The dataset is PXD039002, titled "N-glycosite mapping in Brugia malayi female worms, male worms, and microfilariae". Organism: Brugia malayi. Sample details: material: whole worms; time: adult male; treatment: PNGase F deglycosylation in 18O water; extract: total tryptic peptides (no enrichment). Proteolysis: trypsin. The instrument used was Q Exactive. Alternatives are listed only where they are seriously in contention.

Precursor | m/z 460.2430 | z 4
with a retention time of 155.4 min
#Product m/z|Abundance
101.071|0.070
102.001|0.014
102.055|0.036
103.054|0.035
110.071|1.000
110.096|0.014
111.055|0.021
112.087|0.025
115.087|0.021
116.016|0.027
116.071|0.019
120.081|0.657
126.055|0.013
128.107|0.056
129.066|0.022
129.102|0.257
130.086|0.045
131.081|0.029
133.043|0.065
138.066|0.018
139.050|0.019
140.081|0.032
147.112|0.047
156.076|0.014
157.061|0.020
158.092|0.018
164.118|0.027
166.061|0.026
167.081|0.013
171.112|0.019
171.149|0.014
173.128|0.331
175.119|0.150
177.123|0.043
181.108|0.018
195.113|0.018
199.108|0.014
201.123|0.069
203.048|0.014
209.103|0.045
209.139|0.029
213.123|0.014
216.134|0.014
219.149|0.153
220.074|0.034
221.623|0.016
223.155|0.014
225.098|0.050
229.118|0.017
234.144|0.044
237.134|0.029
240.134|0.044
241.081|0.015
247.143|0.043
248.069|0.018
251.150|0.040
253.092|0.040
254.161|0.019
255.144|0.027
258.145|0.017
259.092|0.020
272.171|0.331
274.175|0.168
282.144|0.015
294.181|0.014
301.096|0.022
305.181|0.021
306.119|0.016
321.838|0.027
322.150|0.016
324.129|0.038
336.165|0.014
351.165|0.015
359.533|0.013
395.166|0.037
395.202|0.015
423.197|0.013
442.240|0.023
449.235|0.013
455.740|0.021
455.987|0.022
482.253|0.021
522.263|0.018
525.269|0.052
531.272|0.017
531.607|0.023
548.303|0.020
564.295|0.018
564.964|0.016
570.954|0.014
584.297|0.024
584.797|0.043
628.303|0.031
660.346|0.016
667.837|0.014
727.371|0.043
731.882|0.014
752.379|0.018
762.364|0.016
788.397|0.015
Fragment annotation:
y1 147.112
y2 234.144
y3 305.181
y4 442.240
y4²⁺ 221.623
y6 628.303
y7 727.371
y9²⁺ 482.253
y9³⁺ 321.838
y10³⁺ 359.533
y12²⁺ 667.837
y13²⁺ 731.882
y14³⁺ 531.272
y15³⁺ 564.295
b2 247.143
b6 762.364
y1-H2O 129.102
y1-NH3 130.086
y2-H2O 216.134
a2 219.149
p-H2O⁴⁺ 455.740
p-NH3⁴⁺ 455.987
internal VA 171.112
internal HA-CO 181.108
internal VE-CO 201.123
internal HA 209.103
internal HV-CO 209.139
internal IH-CO 223.155
internal DH-CO 225.098
internal VE 229.118
internal HV 237.134
internal EK-H2O 240.134
internal EE-H2O 241.081
internal IH 251.150
internal DH 253.092
internal EK 258.145
internal EE 259.092
internal ADH 324.129
internal ADHA 395.166
internal VADH 423.197
E immonium 102.055
H immonium 110.071
F immonium 120.081
y14³⁺ iso1 531.607
Interpretation: FVEKEEIHVVADHASK (0.99)
Modifications: none; Molecular formula: C82H128N22O26; Theoretical neutral mass: 1836.9370 Da; Mass error: +3.2 ppm; Explained intensity: 59%; Protein: BMA-TAG-273, isoform z (Bm6903, A0A1P6CAK3); Protein positions: 750-765; Observed mass: 1836.943 Da